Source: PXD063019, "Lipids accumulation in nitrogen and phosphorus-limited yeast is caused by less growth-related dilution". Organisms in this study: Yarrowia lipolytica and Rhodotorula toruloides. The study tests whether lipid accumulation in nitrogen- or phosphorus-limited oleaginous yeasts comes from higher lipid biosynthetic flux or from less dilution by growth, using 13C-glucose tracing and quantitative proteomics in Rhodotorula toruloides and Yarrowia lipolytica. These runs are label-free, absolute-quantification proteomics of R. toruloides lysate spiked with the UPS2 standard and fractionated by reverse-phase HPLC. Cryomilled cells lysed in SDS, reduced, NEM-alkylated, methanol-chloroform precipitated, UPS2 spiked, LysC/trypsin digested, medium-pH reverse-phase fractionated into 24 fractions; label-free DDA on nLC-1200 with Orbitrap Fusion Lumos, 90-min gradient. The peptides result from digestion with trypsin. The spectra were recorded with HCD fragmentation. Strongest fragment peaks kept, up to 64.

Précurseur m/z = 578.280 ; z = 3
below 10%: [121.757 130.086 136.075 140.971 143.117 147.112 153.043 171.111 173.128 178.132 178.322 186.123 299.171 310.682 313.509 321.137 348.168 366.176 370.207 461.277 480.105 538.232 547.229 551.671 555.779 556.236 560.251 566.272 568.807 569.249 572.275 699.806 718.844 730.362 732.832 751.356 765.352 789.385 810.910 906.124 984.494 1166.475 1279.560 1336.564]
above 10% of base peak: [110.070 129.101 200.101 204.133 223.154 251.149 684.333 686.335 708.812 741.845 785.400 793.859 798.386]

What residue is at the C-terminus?
Lysine, written K.

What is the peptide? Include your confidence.
HLDGAESYRNEGSLGK
Posterior probability: 99%

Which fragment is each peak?
147.112	y(1) +K
204.133	y(2) +G
461.277	y(5) +GSL
555.779	y(10)++
684.333	y(13)++ +GAE
741.845	y(14)++ +D
798.386	y(15)++ +L
251.149	b(2) +HL
366.176	b(3) +D
708.812	b(13)++
765.352	b(14)++ +L
793.859	b(15)++ +G
129.101	y(1)-H2O
130.086	y(1)-NH3
186.123	y(2)-H2O
686.335	y(7)-H2O
732.832	y(14)-H2O++
789.385	y(15)-H2O++
348.168	b(3)-H2O
699.806	b(13)-H2O++
223.154	a(2)
572.275	p-H2O+++
143.117	internal LG-CO
171.111	internal LG
110.070	H immonium
136.075	Y immonium

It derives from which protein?
RHTO0S07e08504g1_1 (RHTO0S_07e08504g, A0A061B004, Rhodotorula toruloides), residues 48 to 63 (other genes whose proteins hold it: 1).

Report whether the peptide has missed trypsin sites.
Uncut after R9; total 1.

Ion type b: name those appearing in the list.
b2, b3, b13, b14 and b15.